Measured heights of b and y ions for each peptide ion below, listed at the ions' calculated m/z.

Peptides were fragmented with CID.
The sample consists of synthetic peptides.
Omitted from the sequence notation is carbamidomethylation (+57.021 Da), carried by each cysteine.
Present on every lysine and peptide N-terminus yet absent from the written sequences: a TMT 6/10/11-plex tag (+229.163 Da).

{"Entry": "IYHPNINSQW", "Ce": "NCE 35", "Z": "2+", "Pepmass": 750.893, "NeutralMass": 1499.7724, "msms": [[333.156, 30, "y2"], [343.254, 450, "b1"], [420.188, 20, "y3"], [427.740, 80, "b5^2"], [484.282, 130, "b6^2"], [506.318, 180, "b2"], [534.231, 40, "y4"], [541.303, 509, "b7^2"], [579.770, 220, "y9^2"], [584.819, 200, "b8^2"], [643.377, 889, "b3"], [647.315, 40, "y5"], [648.849, 999, "b9^2"], [740.429, 30, "b4"], [761.358, 10, "y6"], [854.472, 110, "b5"], [858.410, 500, "y7"], [967.556, 260, "b6"], [995.469, 50, "y8"], [1081.599, 130, "b7"], [1158.533, 629, "y9"], [1168.631, 70, "b8"]]}

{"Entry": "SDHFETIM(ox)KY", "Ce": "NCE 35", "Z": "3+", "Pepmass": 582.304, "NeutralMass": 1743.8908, "msms": [[285.148, 111, "b3^2"], [343.691, 111, "y3^2"], [358.682, 222, "b4^2"], [400.233, 83, "y4^2"], [423.203, 777, "b5^2"], [432.229, 111, "b2"], [450.757, 83, "y5^2"], [473.727, 999, "b6^2"], [515.278, 166, "y6^2"], [530.269, 250, "b7^2"], [539.339, 444, "y2"], [569.288, 444, "b3"], [603.787, 444, "b8^2"], [657.342, 28, "y8^2"], [686.374, 971, "y3"], [716.357, 111, "b4"], [782.416, 83, "b9^2"], [799.459, 194, "y4"], [845.399, 166, "b5"], [900.506, 222, "y5"], [946.447, 28, "b6"], [1029.549, 83, "y6"], [1059.531, 28, "b7"]]}

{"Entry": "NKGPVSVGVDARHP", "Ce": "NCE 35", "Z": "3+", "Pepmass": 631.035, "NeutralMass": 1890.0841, "msms": [[253.130, 20, "y2"], [351.239, 10, "b2^2"], [376.196, 80, "y7^2"], [379.750, 20, "b3^2"], [428.276, 10, "b4^2"], [477.810, 80, "b5^2"], [480.268, 310, "y4"], [518.780, 10, "y10^2"], [521.326, 120, "b6^2"], [567.307, 30, "y11^2"], [570.861, 100, "b7^2"], [595.295, 30, "y5"], [595.817, 30, "y12^2"], [599.371, 529, "b8^2"], [648.906, 60, "b9^2"], [706.419, 999, "b10^2"], [741.938, 30, "b11^2"], [751.385, 60, "y7"], [758.492, 10, "b3"], [774.446, 20, "y13^2"], [819.988, 160, "b12^2"], [850.453, 30, "y8"], [888.518, 60, "b13^2"], [937.485, 40, "y9"]]}